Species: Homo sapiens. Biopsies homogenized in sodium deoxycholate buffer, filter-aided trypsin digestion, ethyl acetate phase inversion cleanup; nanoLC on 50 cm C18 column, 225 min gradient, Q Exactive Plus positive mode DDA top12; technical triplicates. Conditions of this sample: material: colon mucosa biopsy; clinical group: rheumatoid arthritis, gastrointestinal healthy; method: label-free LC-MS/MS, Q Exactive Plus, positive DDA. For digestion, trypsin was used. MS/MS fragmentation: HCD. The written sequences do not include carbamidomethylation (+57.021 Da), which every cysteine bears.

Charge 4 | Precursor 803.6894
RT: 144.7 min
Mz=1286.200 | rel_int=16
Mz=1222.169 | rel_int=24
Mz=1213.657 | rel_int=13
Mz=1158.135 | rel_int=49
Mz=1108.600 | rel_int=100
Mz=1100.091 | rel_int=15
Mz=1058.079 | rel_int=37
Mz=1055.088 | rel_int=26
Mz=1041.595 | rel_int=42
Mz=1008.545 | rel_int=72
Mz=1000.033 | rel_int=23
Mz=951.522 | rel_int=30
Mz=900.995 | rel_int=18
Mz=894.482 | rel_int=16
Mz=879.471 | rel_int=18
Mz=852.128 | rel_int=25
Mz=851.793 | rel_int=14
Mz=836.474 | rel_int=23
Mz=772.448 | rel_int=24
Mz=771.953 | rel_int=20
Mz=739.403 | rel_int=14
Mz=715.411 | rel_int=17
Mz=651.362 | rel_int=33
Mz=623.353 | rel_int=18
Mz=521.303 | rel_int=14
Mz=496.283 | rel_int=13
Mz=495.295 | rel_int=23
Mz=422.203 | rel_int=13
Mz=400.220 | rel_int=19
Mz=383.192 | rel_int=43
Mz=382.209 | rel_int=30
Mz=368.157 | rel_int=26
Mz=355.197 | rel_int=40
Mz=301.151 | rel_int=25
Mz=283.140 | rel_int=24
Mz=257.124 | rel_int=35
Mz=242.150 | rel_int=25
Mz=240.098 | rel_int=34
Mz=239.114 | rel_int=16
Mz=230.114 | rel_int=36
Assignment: QTAVLQQQVTVNTEELKGTEVQLTELRR
Confidence in the match: 0.99
Runners-up: none
Elemental formula: C136H235N41O48
Mass error: +2.4 ppm
Bond coverage: 15 of 27
Precursor neutral mass: 3210.728 Da
Order not fixed by the main ion series: Q1-T2, L5-Q6, G18-R28
Assigned peaks:
y(11) 2+: 651.36
y(12) 2+: 715.41
y(13) 2+: 771.95
y(14) 2+: 836.47
y(15) 2+: 901.00
y(16) 2+: 951.52
y(17) 2+: 1008.55
y(18) 2+: 1058.08
y(19) 2+: 1108.60
y(19) 3+: 739.40
y(20) 2+: 1158.14
y(21) 2+: 1222.17
y(22) 2+: 1286.20
b(2): 230.11
b(3): 301.15
b(4): 400.22
y(17)-NH3 2+: 1000.03
y(19)-NH3 2+: 1100.09
y(21)-NH3 2+: 1213.66
b(3)-H2O: 283.14
b(4)-H2O: 382.21
b(4)-NH3: 383.19
b(5)-H2O: 495.30
b(5)-NH3: 496.28
b(6)-H2O: 623.35
b(8)-H2O: 879.47
LQ internal: 242.15
QQ internal: 257.12
y(13) 2+ M+1: 772.45